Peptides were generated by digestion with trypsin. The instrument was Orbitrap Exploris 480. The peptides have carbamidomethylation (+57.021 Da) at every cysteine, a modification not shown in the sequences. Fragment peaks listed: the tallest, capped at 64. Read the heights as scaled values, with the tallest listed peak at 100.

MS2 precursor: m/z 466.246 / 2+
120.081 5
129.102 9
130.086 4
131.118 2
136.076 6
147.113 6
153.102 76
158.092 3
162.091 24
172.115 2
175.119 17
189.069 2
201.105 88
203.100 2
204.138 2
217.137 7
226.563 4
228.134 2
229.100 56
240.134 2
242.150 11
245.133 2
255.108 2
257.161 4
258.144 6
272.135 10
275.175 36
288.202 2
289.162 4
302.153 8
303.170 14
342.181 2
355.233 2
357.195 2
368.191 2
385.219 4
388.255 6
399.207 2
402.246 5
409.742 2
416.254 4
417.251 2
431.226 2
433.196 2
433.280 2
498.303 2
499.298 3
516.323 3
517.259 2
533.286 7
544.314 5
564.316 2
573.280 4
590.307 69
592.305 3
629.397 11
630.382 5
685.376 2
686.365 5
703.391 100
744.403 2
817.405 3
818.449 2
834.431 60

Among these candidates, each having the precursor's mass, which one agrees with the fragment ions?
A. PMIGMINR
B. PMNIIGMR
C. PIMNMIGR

A: PMIGMINR. Matched b and y ions per candidate: 10 for A, 4 for B and 4 for C.

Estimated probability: 0.99
Peaks accounted for: {"175.119": "y1", "289.162": "y2", "402.246": "y3", "533.286": "y4", "590.307": "y5", "703.391": "y6", "834.431": "y7", "229.100": "b2", "342.181": "b3", "399.207": "b4", "158.092": "y1-17", "272.135": "y2-17", "385.219": "y3-17", "573.280": "y5-17", "686.365": "y6-17", "817.405": "y7-17", "201.105": "a2", "189.069": "GM internal", "217.137": "MI-28 internal", "228.134": "IN internal", "245.133": "MI internal", "302.153": "MIG internal", "433.196": "MIGM internal"}